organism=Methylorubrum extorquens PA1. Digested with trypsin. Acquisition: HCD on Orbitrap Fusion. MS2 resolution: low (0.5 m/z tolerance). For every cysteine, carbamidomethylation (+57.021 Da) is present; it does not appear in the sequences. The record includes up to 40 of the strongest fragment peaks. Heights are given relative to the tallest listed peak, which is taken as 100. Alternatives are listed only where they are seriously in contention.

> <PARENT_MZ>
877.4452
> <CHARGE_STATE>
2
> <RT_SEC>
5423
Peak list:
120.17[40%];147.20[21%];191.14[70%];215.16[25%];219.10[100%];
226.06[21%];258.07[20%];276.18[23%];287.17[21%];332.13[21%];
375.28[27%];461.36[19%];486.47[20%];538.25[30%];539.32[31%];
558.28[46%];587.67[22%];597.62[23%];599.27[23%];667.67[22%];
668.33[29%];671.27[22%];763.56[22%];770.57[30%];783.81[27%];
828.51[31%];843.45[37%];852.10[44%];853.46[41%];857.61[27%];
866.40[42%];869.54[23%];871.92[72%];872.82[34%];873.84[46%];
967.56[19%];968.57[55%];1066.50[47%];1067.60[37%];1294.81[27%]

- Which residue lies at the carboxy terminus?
  K, lysine.

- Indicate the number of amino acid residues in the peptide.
  The peptide has 14 residues.

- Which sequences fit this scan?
  AFIENLVNWEYVEK
Confidence: 0.99

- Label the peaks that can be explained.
  147.20 y1
276.18 y2
375.28 y3
538.25 y4
853.46 y6
967.56 y7
1066.50 y8
219.10 b2
332.13 b3
461.36 b4
258.07 y2-H2O
558.28 b5-NH3
671.27 b6-NH3
191.14 a2
120.17 immonium F
1067.60 y8 isotope

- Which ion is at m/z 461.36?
  The ion observed at m/z 461.36 is b4. It represents the first 4 residues (AFIE), charge 1+.